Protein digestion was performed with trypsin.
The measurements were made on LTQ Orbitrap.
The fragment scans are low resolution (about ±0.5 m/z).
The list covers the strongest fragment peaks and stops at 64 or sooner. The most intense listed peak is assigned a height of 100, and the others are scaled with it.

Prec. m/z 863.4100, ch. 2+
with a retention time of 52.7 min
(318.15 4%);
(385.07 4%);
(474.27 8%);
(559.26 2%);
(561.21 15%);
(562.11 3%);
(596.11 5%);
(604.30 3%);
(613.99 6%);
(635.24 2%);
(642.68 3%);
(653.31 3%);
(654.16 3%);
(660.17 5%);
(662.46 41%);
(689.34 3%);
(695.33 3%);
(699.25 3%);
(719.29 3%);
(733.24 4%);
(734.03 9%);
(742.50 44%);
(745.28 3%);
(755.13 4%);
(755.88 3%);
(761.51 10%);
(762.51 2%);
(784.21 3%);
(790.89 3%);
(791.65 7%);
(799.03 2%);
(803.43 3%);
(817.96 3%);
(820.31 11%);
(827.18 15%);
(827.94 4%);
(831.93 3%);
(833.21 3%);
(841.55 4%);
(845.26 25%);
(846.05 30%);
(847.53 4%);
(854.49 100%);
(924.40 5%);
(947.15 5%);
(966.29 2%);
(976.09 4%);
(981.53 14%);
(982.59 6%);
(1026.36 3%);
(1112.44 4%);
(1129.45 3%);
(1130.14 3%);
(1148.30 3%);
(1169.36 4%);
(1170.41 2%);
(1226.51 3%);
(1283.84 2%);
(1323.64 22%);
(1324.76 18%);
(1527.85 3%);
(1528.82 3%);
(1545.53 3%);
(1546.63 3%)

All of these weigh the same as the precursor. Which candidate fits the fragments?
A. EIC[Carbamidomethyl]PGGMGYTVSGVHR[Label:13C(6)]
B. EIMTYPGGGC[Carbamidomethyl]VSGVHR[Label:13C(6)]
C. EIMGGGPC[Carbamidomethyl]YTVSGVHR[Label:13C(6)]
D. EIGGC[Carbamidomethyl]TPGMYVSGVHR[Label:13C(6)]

A: EIC[Carbamidomethyl]PGGMGYTVSGVHR[Label:13C(6)].

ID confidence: 0.99
Assignments: 318.15 (y2), 385.07 (b3-H2O), 474.27 (y4), 561.21 (y5), 562.11 (y5 M+1), 596.11 (b6-H2O), 660.17 (y6), 662.46 (y13(2+)), 742.50 (y14(2+)), 745.28 (b7), 761.51 (y7), 762.51 (y7 M+1), 784.21 (b8-H2O), 799.03 (y15(2+)), 854.49 (precursor-H2O(2+)), 924.40 (y8), 947.15 (b9-H2O), 981.53 (y9), 982.59 (y9 M+1), 1112.44 (y10), 1169.36 (y11), 1170.41 (y11 M+1), 1226.51 (y12), 1323.64 (y13), 1324.76 (y13 M+1), 1545.53 (b15), 1546.63 (b15 M+1)